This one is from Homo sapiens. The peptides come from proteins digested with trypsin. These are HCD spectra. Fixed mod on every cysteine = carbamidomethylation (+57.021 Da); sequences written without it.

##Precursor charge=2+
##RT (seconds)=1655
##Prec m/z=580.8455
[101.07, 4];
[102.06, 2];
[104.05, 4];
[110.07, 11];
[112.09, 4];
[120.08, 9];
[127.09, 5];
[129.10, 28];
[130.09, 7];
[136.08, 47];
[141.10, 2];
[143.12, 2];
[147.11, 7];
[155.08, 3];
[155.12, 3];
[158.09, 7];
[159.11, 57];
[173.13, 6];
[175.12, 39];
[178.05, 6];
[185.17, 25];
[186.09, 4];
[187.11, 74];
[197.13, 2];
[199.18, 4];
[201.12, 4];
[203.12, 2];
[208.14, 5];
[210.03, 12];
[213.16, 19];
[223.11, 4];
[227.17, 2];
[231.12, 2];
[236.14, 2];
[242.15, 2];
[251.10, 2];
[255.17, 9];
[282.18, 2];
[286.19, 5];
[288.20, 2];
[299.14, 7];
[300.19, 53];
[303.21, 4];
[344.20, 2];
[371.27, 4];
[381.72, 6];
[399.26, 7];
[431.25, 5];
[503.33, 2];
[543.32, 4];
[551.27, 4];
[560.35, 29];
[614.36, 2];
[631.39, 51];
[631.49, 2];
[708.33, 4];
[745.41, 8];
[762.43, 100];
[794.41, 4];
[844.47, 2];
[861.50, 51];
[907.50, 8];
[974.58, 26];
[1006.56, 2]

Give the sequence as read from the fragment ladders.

With m/z 580.8455 and charge 2+, the precursor has a neutral mass of 1159.676 Da.

y series from the C-terminal end, starting value H2O + H+ (19.018):
y1 175.12: +156.10 = R
y2 303.21: +128.09 = K
y4 503.33: +200.12 = a gap that fits L/I + S, or T + V (order open)
y5 560.35: +57.02 = G
y6 631.39: +71.04 = A
y7 762.43: +131.04 = M
y8 861.50: +99.07 = V
y9 974.58: +113.08 = L/I
The gap from the last y ion to the whole peptide (MH+) is 186.10, which corresponds to a gap that fits S + V (order open)

Start at 1.007 (a proton) and follow the b series from the N-terminus:
b2 187.11: +186.10 = a gap that fits S + V (order open)
b3 300.19: +113.08 = L/I
b4 399.26: +99.07 = V

Combined: <gap 186.10>LVMAG<gap 200.12>KR. These steps give only the mass of each gap. L = Leu or Ile.

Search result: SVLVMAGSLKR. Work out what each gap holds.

186.10 Da is SV, whose residues add up to 186.100.
200.12 Da is SL, whose residues add up to 200.116.
Whole peptide: calculated 1159.675 Da, measured 1159.676.

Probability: 99%
Interpreted peaks: 104.05 [Imm-M], 112.09 [Imm-R-NH3], 158.09 [y1-NH3], 159.11 [a2], 173.13 [internal SL-CO], 175.12 [y1], 185.17 [internal VL-CO], 187.11 [b2], 201.12 [internal SL], 203.12 [internal VM-CO], 213.16 [internal VL], 231.12 [internal VM], 282.18 [b3-H2O], 286.19 [y2-NH3], 300.19 [b3], 303.21 [y2], 344.20 [internal LVM], 371.27 [a4], 381.72 [y7 2+], 399.26 [b4], 431.25 [y8 2+], 503.33 [y4], 543.32 [y5-NH3], 560.35 [y5], 614.36 [y6-NH3], 631.39 [y6], 762.43 [y7], 844.47 [y8-NH3], 861.50 [y8], 974.58 [y9]